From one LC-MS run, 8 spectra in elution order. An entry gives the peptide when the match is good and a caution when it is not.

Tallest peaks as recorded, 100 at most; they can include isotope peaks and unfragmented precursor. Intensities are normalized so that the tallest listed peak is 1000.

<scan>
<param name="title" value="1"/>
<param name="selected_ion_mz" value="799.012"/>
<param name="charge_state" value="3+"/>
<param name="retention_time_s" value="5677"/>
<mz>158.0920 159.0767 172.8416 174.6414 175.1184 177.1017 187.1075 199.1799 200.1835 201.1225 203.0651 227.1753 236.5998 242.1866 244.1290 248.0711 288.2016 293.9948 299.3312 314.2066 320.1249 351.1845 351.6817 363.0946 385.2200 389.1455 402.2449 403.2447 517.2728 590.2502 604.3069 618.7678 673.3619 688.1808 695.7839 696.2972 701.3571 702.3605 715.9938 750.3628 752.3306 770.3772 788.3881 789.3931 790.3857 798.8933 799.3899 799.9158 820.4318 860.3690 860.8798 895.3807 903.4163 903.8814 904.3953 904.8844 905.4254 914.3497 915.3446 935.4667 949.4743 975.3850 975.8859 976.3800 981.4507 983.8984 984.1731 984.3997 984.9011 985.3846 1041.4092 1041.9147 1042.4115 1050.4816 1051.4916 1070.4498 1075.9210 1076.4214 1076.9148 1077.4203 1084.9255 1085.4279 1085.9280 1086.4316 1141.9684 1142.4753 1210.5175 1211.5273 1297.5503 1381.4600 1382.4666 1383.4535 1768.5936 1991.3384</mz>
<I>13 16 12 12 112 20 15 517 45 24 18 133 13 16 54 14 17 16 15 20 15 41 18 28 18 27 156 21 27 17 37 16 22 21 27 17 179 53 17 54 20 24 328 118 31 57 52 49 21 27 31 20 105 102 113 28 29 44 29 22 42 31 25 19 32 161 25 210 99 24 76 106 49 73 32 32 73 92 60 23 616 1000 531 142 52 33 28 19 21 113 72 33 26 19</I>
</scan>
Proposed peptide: LISDC(cam)SSEIASC(cam)FDSPSDNLR plus a sodium ion in place of a proton (+21.982 Da), site not determined 0.90
Measured neutral mass: 2394.014 Da
Peak annotations: 175.12 is y1 +R, 288.20 is y2 +L, 402.24 is y3 +N, 517.27 is y4 +D, 604.31 is y5 +S, 701.36 is y6 +P, 351.18 is y6^2+, 788.39 is y7 +S, 903.42 is y8 +D, 1050.48 is y9 +F, 1210.52 is y10 +C(cam), 1297.55 is y11 +S, 860.37 is y15^2+, 903.88 is y16^2+ +S, 983.90 is y17^2+ +C(cam), 1041.41 is y18^2+ +D, 1084.93 is y19^2+ +S, 227.18 is b2 +LI, 314.21 is b3 +S, 914.35 is b8, 158.09 is y1-NH3, 385.22 is y3-NH3, 770.38 is y7-H2O, 975.39 is y17-NH3^2+, 1075.92 is y19-H2O^2+, 199.18 is a2, 159.08 is internal AS, 201.12 is internal IS, 203.07 is internal SD, 248.07 is internal C(cam)S, 363.09 is internal SDC(cam), 200.18 is a2 iso1, 403.24 is y3 iso1, 702.36 is y6 iso1, 789.39 is y7 iso1, 975.89 is y17-NH3^2+ iso1, 976.38 is y17-NH3^2+ iso2, 984.40 is y17^2+ iso1, 984.90 is y17^2+ iso2, 1041.91 is y18^2+ iso1, 1042.41 is y18^2+ iso2, 1051.49 is y9 iso1, 1076.42 is y19-H2O^2+ iso1, 1076.91 is y19-H2O^2+ iso2, 1077.42 is y19-H2O^2+ iso3, 1085.43 is y19^2+ iso1, 1085.93 is y19^2+ iso2, 1086.43 is y19^2+ iso3, 1211.53 is y10 iso1

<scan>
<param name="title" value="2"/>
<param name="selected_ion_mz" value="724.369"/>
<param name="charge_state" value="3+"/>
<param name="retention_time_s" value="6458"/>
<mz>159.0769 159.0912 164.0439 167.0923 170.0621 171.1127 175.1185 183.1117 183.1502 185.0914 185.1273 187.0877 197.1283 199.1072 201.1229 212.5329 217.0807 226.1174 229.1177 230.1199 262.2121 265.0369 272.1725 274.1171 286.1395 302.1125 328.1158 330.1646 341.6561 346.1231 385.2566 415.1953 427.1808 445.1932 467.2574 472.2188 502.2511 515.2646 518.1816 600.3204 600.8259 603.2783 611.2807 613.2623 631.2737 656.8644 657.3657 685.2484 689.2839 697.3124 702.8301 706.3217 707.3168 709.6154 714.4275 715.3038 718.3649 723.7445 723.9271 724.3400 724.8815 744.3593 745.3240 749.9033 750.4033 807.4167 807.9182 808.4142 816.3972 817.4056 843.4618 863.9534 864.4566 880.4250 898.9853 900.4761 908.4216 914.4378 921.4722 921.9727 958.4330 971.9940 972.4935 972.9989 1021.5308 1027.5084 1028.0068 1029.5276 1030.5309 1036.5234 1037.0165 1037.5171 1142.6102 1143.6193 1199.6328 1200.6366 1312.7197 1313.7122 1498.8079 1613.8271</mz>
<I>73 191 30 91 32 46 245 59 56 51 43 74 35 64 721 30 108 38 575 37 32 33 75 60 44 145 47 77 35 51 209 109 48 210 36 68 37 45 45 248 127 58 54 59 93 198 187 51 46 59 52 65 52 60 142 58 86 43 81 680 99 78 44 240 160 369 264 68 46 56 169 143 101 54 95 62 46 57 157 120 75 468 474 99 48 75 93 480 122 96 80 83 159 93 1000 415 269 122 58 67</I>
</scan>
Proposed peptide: VETDIDWLGIE(cam)ESNKPIR 0.65 or VETDIDWLGIEE(cam)SNKPIR 0.10
The doubt is over which residue is modified.
Measured neutral mass: 2170.085 Da
Peak annotations, taking the likeliest candidate: 175.12 is y1 +R, 385.26 is y3 +PI, 714.43 is y6 +SNK, 843.46 is y7 +E, 1029.53 is y8 +E(cam), 515.26 is y8^2+, 1142.61 is y9 +I, 1199.63 is y10 +G, 600.32 is y10^2+, 1312.72 is y11 +L, 656.86 is y11^2+, 1498.81 is y12 +W, 749.90 is y12^2+, 1613.83 is y13 +D, 807.42 is y13^2+, 863.95 is y14^2+ +I, 921.47 is y15^2+ +D, 971.99 is y16^2+ +T, 1036.52 is y17^2+ +E, 229.12 is b2 +VE, 330.16 is b3 +T, 445.19 is b4 +D, 1027.51 is y17-H2O^2+, 427.18 is b4-H2O, 201.12 is a2, 718.36 is parent-H2O^3+, 171.11 is internal LG, 217.08 is internal TD, 274.12 is internal DW-CO, 302.11 is internal DW, 328.12 is internal ETD-H2O, 346.12 is internal ETD, 415.20 is internal IDW, 472.22 is internal DWLG, 159.09 is W immonium, 230.12 is b2 iso1, 600.83 is y10^2+ iso1, 657.37 is y11^2+ iso1, 750.40 is y12^2+ iso1, 807.92 is y13^2+ iso1, 808.41 is y13^2+ iso2, 864.46 is y14^2+ iso1, 921.97 is y15^2+ iso1, 972.49 is y16^2+ iso1, 973.00 is y16^2+ iso2, 1028.01 is y17-H2O^2+ iso1, 1030.53 is y8 iso1, 1037.02 is y17^2+ iso1, 1037.52 is y17^2+ iso2, 1143.62 is y9 iso1, 1200.64 is y10 iso1, 1313.71 is y11 iso1

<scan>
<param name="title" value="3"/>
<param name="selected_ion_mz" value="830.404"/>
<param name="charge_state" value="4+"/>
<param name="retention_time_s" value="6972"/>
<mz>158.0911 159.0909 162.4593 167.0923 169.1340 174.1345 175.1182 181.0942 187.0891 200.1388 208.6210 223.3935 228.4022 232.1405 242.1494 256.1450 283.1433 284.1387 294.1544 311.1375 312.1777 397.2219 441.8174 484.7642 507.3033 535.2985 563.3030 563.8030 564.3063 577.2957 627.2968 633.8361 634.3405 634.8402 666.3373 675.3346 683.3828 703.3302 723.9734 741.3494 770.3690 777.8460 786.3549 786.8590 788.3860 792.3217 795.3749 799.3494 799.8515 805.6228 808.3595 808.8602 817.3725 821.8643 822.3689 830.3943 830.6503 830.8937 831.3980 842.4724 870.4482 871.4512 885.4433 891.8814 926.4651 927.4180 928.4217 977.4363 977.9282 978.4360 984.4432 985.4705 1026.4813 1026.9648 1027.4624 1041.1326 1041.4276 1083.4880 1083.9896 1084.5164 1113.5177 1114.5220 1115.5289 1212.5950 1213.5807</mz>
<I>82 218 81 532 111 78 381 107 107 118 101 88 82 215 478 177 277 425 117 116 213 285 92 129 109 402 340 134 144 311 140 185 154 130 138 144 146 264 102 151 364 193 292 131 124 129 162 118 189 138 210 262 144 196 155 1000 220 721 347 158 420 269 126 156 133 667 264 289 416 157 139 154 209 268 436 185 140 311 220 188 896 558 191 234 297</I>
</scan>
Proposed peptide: IQVH(cam)PTHPWLVTADDSDHVSVWNWEHR 0.70
Measured neutral mass: 3317.587 Da
Peak annotations: 175.12 is y1 +R, 312.18 is y2 +H, 627.30 is y4 +WE, 741.35 is y5 +N, 927.42 is y6 +W, 1026.48 is y7 +V, 1113.52 is y8 +S, 1212.60 is y9 +V, 675.33 is y10^2+ +H, 977.44 is y16^2+, 1026.96 is y17^2+ +V, 1083.49 is y18^2+ +L, 242.15 is b2 +IQ, 535.30 is b4 +VH(cam), 870.45 is b7 +PTH, 577.30 is b9^2+ +PW, 633.84 is b10^2+ +L, 683.38 is b11^2+ +V, 985.47 is b17^2+, 158.09 is y1-NH3, 507.30 is a4, 830.39 is parent^4+, 256.15 is internal PW-CO, 284.14 is internal PW, 294.15 is internal VH(cam), 397.22 is internal PWL, 159.09 is W immonium, 634.34 is b10^2+ iso1, 634.84 is b10^2+ iso2, 830.65 is parent^4+ iso1, 830.89 is parent^4+ iso2, 871.45 is b7 iso1, 928.42 is y6 iso1, 1027.46 is y17^2+ iso1, 1083.99 is y18^2+ iso1, 1114.52 is y8 iso1, 1115.53 is y8 iso2

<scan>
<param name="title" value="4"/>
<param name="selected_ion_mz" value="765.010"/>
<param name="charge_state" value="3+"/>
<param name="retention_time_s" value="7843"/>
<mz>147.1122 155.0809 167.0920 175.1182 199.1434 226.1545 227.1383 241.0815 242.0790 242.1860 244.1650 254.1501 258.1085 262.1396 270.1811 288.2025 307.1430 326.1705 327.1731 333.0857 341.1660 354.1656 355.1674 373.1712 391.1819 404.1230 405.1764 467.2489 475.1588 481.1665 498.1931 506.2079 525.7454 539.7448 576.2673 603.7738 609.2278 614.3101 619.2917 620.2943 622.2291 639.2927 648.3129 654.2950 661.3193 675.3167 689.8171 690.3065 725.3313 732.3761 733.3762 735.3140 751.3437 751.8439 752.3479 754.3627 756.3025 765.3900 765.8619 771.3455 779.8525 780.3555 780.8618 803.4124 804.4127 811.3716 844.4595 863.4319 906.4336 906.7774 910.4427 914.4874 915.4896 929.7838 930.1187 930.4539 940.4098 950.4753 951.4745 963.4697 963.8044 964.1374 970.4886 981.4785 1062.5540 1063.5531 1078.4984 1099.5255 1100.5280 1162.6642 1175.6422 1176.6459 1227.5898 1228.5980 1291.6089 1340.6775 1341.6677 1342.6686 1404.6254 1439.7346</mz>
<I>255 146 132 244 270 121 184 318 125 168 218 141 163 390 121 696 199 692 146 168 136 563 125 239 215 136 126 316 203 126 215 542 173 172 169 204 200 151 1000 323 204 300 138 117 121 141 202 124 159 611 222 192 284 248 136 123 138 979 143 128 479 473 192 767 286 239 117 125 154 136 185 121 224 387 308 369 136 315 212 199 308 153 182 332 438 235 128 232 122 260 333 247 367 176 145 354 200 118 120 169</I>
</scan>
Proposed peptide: GC(cam)DAAFIGPND(-h2o)DQFAILDEDK 0.45 or GC(cam)DAAFIGPNDD(-h2o)QFAILDEDK 0.45
The doubt is over which residue is modified.
Measured neutral mass: 2292.008 Da
Peak annotations, taking the likeliest candidate: 147.11 is y1 +K, 262.14 is y2 +D, 391.18 is y3 +E, 506.21 is y4 +D, 619.29 is y5 +L, 732.38 is y6 +I, 803.41 is y7 +A, 950.48 is y8 +F, 1404.63 is y12, 751.34 is y13^2+ +P, 779.85 is y14^2+ +G, 333.09 is b3 +GC(cam)D, 404.12 is b4 +A, 475.16 is b5 +A, 622.23 is b6 +F, 735.31 is b7 +I, 373.17 is y3-H2O, 771.35 is y14-NH3^2+, 258.11 is internal DAA, 405.18 is internal DAAF, 620.29 is y5 iso1, 733.38 is y6 iso1, 751.84 is y13^2+ iso1, 752.35 is y13^2+ iso2, 780.36 is y14^2+ iso1, 780.86 is y14^2+ iso2, 804.41 is y7 iso1, 951.47 is y8 iso1

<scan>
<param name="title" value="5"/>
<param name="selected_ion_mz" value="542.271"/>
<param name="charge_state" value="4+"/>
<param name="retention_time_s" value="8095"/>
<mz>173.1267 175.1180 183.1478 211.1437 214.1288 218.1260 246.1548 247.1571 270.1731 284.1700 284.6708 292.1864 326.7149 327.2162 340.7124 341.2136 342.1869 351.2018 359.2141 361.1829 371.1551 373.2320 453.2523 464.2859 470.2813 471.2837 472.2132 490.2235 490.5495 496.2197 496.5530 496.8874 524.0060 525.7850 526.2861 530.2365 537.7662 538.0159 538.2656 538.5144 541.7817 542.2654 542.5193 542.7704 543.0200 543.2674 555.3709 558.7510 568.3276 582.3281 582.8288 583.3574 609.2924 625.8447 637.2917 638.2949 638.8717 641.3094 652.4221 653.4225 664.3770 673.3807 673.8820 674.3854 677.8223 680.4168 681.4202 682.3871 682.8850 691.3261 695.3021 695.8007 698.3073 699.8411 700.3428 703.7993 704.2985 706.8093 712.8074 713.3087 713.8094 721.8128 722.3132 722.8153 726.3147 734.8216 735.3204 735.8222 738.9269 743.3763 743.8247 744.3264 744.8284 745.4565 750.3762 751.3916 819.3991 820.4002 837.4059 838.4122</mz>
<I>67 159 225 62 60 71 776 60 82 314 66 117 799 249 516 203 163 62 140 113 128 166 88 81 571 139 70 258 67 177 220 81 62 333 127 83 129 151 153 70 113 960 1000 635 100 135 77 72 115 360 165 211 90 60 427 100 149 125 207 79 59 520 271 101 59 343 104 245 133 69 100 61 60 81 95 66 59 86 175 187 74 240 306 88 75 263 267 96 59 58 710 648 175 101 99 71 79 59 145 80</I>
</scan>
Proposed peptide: no confident match
Measured neutral mass: 2165.055 Da

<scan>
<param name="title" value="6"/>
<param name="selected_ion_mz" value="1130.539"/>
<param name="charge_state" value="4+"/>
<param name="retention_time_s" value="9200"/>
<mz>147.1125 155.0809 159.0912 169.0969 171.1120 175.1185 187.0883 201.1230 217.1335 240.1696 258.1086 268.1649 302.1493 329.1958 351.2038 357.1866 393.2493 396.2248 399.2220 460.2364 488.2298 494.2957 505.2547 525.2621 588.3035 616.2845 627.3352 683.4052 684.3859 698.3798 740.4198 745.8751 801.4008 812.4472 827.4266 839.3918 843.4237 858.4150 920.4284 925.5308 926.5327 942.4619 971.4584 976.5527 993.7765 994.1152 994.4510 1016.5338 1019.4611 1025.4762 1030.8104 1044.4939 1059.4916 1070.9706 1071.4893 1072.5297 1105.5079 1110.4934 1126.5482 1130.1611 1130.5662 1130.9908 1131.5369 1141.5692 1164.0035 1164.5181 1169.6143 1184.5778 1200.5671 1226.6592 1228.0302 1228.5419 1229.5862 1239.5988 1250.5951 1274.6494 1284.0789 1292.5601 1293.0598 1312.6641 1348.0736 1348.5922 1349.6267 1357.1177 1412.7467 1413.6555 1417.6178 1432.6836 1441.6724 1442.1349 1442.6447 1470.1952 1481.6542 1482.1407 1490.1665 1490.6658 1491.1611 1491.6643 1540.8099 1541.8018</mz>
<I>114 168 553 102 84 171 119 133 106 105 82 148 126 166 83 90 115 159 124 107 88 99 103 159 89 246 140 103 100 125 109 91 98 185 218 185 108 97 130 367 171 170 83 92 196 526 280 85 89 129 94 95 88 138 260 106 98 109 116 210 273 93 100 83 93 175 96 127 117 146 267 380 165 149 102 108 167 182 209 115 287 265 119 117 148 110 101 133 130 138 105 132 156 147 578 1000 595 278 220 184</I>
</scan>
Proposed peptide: GKPTSLVELPFGWQPGIQEGAADWDED(-h2o)WDKLEDEGFTFVK 0.30 or GKPTSLVELPFGWQPGIQEGAADWDEDWD(-h2o)KLEDEGFTFVK 0.30 or GKPTSLVELPFGWQPGIQEGAADWDE(-h2o)DWDKLEDEGFTFVK 0.15 or GKPTSLVELPFGWQPGIQEGAADWD(-h2o)EDWDKLEDEGFTFVK 0.10
The doubt is over which residue is modified.
Measured neutral mass: 4518.127 Da
Peak annotations, taking the likeliest candidate: 147.11 is y1 +K, 393.25 is y3 +FV, 494.30 is y4 +T, 698.38 is y6 +GF, 827.43 is y7 +E, 942.46 is y8 +D, 1071.49 is y9 +E, 1184.58 is y10 +L, 1312.66 is y11 +K, 920.43 is y15^2+, 1070.97 is y17^2+ +WD, 1164.00 is y19^2+ +AD, 1228.03 is y21^2+ +GA, 1292.56 is y22^2+ +E, 1490.17 is y26^2+, 993.78 is y26^3+, 683.41 is b7, 812.45 is b8 +E, 925.53 is b9 +L, 1226.66 is b12 +PFG, 1412.75 is b13 +W, 1540.81 is b14 +Q, 1348.07 is y23-NH3^2+, 1481.65 is y26-NH3^2+, 169.10 is b2-NH3, 258.11 is internal EGA, 268.16 is internal PGI, 302.15 is internal PFG, 396.22 is internal QPGI, 399.22 is internal PTSL, 488.23 is internal PFGW, 525.26 is internal PGIQE, 616.28 is internal PFGWQ, 627.34 is internal PTSLVE, 159.09 is W immonium, 926.53 is b9 iso1, 994.12 is y26^3+ iso1, 994.45 is y26^3+ iso2, 1228.54 is y21^2+ iso1, 1293.06 is y22^2+ iso1, 1490.67 is y26^2+ iso1, 1491.16 is y26^2+ iso2, 1491.66 is y26^2+ iso3, 1541.80 is b14 iso1

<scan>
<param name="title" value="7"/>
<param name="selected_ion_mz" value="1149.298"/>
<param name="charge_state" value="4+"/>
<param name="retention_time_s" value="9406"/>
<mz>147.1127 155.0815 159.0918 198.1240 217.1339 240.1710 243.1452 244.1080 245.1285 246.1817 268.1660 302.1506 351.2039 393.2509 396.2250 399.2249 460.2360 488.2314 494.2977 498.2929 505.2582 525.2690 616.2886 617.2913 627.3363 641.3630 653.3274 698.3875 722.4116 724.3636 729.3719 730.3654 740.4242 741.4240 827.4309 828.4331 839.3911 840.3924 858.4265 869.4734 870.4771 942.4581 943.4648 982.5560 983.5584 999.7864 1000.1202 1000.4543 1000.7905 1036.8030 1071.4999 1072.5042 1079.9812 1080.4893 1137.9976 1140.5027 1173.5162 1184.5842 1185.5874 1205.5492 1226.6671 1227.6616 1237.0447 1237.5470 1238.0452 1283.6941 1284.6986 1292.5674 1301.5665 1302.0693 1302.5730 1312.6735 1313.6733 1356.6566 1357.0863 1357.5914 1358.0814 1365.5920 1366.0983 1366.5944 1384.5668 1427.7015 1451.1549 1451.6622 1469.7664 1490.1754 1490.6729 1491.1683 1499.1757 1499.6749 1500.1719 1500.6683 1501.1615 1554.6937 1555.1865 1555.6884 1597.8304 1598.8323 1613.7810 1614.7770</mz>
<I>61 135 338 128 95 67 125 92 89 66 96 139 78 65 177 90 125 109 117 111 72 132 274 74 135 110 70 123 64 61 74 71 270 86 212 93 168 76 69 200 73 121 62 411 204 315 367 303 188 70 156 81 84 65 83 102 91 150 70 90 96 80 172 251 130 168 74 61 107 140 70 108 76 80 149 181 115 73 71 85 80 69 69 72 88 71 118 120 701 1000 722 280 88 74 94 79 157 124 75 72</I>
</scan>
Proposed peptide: GK(cam)PTSLVELPFGWQPGIQEGAADWDEDWDKLEDEGFTFVK 0.25 or (cam)-GKPTSLVELPFGWQPGIQEGAADWDEDWDKLEDEGFTFVK 0.20
The doubt is over which residue is modified.
Measured neutral mass: 4593.163 Da
Peak annotations, taking the likeliest candidate: 147.11 is y1 +K, 246.18 is y2 +V, 393.25 is y3 +F, 494.30 is y4 +T, 698.39 is y6 +GF, 827.43 is y7 +E, 942.46 is y8 +D, 1071.50 is y9 +E, 1184.58 is y10 +L, 1312.67 is y11 +K, 1427.70 is y12 +D, 1613.78 is y13 +W, 1079.98 is y17^2+, 1237.04 is y21^2+, 1301.57 is y22^2+ +E, 1365.59 is y23^2+ +Q, 1499.18 is y26^2+ +PGI, 999.79 is y26^3+, 243.15 is b2 +GK(cam), 641.36 is b6, 740.42 is b7 +V, 869.47 is b8 +E, 982.56 is b9 +L, 1226.67 is b11 +PF, 1283.69 is b12 +G, 1469.77 is b13 +W, 1597.83 is b14 +Q, 1292.57 is y22-H2O^2+, 1357.09 is y23-NH3^2+, 1490.18 is y26-H2O^2+, 1554.69 is y27-NH3^2+, 722.41 is b7-H2O, 155.08 is internal PG, 217.13 is internal PF-CO, 244.11 is internal GW, 245.13 is internal PF, 268.17 is internal PGI, 302.15 is internal PFG, 396.23 is internal QPGI, 399.22 is internal PTSL, 488.23 is internal PFGW, 498.29 is internal PTSLV, 525.27 is internal PGIQE, 616.29 is internal PFGWQ, 627.34 is internal PTSLVE, 159.09 is W immonium, 617.29 is internal PFGWQ iso1, 741.42 is b7 iso1, 828.43 is y7 iso1, 870.48 is b8 iso1, 943.46 is y8 iso1, 983.56 is b9 iso1, 1000.12 is y26^3+ iso1, 1000.45 is y26^3+ iso2, 1000.79 is y26^3+ iso3, 1072.50 is y9 iso1, 1080.49 is y17^2+ iso1, 1185.59 is y10 iso1, 1227.66 is b11 iso1, 1237.55 is y21^2+ iso1, 1238.05 is y21^2+ iso2, 1284.70 is b12 iso1, 1302.07 is y22^2+ iso1, 1302.57 is y22^2+ iso2, 1313.67 is y11 iso1, 1357.59 is y23-NH3^2+ iso1, 1358.08 is y23-NH3^2+ iso2, 1366.10 is y23^2+ iso1, 1366.59 is y23^2+ iso2, 1490.67 is y26-H2O^2+ iso1, 1491.17 is y26-H2O^2+ iso2, 1499.67 is y26^2+ iso1, 1500.17 is y26^2+ iso2, 1500.67 is y26^2+ iso3, 1555.19 is y27-NH3^2+ iso1, 1555.69 is y27-NH3^2+ iso2, 1598.83 is b14 iso1, 1614.78 is y13 iso1

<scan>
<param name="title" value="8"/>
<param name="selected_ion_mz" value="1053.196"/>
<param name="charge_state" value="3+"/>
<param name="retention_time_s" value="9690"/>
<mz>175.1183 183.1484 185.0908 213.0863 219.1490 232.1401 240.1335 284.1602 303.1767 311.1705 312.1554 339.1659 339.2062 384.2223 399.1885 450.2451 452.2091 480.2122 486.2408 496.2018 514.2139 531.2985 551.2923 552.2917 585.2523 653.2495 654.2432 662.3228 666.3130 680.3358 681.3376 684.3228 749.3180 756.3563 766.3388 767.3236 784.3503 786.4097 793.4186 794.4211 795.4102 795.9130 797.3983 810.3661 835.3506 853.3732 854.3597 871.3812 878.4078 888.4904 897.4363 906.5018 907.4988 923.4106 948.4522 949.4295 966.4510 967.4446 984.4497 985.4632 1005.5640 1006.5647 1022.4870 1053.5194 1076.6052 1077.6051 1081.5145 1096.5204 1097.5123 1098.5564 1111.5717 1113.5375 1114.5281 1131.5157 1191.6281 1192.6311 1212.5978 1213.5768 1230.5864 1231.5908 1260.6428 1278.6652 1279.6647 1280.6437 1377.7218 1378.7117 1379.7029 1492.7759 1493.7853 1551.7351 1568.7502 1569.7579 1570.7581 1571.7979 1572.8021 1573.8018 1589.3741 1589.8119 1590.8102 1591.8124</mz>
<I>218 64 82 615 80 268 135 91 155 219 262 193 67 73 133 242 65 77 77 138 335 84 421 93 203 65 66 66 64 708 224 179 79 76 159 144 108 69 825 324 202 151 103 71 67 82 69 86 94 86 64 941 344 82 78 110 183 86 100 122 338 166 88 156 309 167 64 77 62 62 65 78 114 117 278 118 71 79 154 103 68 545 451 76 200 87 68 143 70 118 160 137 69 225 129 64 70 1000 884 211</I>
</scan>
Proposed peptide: unassigned
Measured neutral mass: 3156.566 Da

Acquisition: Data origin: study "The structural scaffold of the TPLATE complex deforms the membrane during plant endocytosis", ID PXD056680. Sample species: Arabidopsis thaliana. Cleavage enzyme: trypsin.